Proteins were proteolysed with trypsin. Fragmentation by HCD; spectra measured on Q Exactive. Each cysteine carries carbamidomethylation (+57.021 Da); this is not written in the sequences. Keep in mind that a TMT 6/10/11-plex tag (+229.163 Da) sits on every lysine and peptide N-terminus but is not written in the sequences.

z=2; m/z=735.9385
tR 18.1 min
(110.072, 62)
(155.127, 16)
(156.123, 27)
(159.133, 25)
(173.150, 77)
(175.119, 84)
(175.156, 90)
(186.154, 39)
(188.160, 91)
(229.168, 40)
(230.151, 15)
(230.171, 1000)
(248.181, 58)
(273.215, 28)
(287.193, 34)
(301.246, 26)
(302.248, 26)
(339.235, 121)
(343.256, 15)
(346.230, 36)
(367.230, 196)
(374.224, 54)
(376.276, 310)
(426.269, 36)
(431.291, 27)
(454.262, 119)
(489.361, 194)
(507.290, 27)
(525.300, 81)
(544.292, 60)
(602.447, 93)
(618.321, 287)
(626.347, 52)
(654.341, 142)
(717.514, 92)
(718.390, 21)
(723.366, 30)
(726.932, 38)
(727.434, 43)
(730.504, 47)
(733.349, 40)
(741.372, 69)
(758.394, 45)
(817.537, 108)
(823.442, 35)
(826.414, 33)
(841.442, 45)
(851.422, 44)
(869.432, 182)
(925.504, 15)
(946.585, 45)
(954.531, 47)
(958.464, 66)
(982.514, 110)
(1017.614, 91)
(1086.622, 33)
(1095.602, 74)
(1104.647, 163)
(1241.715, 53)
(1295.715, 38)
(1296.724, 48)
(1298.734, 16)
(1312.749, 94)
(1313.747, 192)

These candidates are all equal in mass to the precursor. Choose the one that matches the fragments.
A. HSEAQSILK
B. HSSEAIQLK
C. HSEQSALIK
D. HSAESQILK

Choice D (HSAESQILK). Matches (b and y ions) = 12 for A, 10 for B, 10 for C and 16 for D.

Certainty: 0.99
Fragment matches: {"y1 +K": 376.276, "y2 +L": 489.361, "y3 +I": 602.447, "y4 +Q": 730.504, "y5 +S": 817.537, "y6 +E": 946.585, "y7 +A": 1017.614, "y8 +S": 1104.647, "b1 +H": 367.230, "b2 +S": 454.262, "b3 +A": 525.300, "b4 +E": 654.341, "b5 +S": 741.372, "b6 +Q": 869.432, "b7 +I": 982.514, "b8 +L": 1095.602, "b3-H2O": 507.290, "b5-H2O": 723.366, "b6-H2O": 851.422, "a1": 339.235, "a2": 426.269, "a4": 626.347, "a6": 841.442, "p-H2O²⁺": 726.932, "imm H": 110.072, "tag ion": 230.171, "p-H2O²⁺ isotope": 727.434}